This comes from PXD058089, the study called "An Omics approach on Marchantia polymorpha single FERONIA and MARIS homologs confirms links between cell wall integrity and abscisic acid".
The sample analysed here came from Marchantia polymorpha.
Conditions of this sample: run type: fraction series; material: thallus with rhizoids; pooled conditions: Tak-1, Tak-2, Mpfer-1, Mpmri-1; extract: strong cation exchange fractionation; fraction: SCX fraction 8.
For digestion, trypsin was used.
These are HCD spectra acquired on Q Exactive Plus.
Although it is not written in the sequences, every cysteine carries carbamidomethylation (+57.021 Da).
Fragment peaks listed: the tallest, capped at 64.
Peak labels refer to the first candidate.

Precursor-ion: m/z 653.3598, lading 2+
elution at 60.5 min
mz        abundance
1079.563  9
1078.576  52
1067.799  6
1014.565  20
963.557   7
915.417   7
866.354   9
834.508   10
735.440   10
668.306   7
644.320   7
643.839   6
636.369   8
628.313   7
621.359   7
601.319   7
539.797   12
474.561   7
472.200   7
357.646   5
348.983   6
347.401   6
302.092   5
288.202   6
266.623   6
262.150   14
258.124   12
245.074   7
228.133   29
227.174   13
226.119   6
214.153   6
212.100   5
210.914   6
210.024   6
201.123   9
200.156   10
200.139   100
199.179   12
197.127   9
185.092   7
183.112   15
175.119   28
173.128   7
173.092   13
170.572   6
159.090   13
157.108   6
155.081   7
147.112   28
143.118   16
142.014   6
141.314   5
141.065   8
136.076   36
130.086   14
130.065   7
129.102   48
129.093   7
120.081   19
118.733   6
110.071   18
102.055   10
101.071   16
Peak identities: y1 +K at 147.112, y5 at 636.369, y6 +V at 735.440, y7 +V at 834.508, y8 +E at 963.557, y9 +D at 1078.576, y9^2+ at 539.797, b2 +NI at 228.133, b4 +DE at 472.200, y1-H2O at 129.102, y1-NH3 at 130.086, a2 at 200.139, prec-CH4SO^2+ at 621.359, imm. E at 102.055
Proposed sequence: NIDEVVM[+15.9949]TLKK (99%)
PTMs: oxidation on M7
Precursor mass error: +3.1 ppm
Share of listed intensity explained: 41%
Bond coverage: 6 of 10
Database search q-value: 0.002
Species: Marchantia polymorpha
Neutral mass: 1304.705 Da
Order not shown by the fragments: N1-I2, M7-K10